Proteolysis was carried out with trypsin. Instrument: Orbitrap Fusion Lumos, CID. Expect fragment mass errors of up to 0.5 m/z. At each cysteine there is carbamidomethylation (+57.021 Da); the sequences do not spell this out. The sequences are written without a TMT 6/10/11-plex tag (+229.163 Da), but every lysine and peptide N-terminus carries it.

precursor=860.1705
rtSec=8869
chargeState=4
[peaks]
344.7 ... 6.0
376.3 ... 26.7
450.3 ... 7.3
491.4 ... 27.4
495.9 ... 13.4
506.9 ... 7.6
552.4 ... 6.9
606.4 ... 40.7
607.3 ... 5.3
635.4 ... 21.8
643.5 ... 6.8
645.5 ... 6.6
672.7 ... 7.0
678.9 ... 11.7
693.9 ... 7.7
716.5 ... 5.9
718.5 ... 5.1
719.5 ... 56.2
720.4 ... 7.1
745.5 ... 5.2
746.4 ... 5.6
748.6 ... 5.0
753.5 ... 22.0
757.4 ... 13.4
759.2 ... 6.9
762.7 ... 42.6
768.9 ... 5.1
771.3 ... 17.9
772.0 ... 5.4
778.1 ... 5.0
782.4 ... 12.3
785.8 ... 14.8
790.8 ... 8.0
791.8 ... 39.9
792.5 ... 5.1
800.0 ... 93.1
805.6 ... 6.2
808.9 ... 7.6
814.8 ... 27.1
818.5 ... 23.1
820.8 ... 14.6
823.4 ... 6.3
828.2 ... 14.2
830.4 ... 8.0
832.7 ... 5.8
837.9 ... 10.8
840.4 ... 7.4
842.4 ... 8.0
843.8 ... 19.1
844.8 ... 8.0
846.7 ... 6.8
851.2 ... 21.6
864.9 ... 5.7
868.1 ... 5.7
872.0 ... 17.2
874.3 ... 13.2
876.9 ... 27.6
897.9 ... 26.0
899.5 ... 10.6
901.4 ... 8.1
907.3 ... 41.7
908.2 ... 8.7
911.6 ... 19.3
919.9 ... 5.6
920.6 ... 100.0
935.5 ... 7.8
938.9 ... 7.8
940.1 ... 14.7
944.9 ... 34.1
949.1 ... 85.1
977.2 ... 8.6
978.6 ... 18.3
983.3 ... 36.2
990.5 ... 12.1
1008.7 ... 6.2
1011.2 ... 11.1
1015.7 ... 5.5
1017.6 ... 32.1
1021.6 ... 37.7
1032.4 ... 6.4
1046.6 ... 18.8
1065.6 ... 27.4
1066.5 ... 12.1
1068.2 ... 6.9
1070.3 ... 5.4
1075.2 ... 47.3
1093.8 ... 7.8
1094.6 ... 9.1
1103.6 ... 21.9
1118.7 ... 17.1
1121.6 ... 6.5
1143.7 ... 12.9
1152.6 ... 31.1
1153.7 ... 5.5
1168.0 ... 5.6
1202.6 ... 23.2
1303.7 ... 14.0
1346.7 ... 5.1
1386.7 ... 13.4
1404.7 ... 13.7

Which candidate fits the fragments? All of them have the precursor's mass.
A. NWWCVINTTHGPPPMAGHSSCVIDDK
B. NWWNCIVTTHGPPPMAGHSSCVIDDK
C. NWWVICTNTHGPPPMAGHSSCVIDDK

B fits best.

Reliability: near certain
Peak assignments: y1 at 376.3; y2 at 491.4; b5^2 at 495.9; y3 at 606.4; y3+i at 607.3; y9^2 at 645.5; y17^3 at 678.9; b3 at 716.5; y4 at 719.5; y4+i at 720.4; b18^3 at 762.7; b10^2 at 771.3; b19^3 at 791.8; b11^2 at 800.0; y5 at 818.5; y13^2 at 823.4; b4 at 830.4; y14^2 at 872.0; b21^3 at 874.3; b22^3 at 907.3; y15-H2O^2 at 911.6; y15^2 at 920.6; y16-H2O^2 at 940.1; b23^3 at 944.9; y16^2 at 949.1; y6 at 978.6; b24^3 at 983.3; b5 at 990.5; b15^2 at 1011.2; y17^2 at 1017.6; b25^3 at 1021.6; b16^2 at 1046.6; y7 at 1065.6; y7+i at 1066.5; y18^2 at 1068.2; b17^2 at 1075.2; b6 at 1103.6; y19^2 at 1118.7; b18^2 at 1143.7; y8 at 1152.6; y8+i at 1153.7; y20^2 at 1168.0; b7 at 1202.6; b8 at 1303.7; y10 at 1346.7; b9-H2O at 1386.7; b9 at 1404.7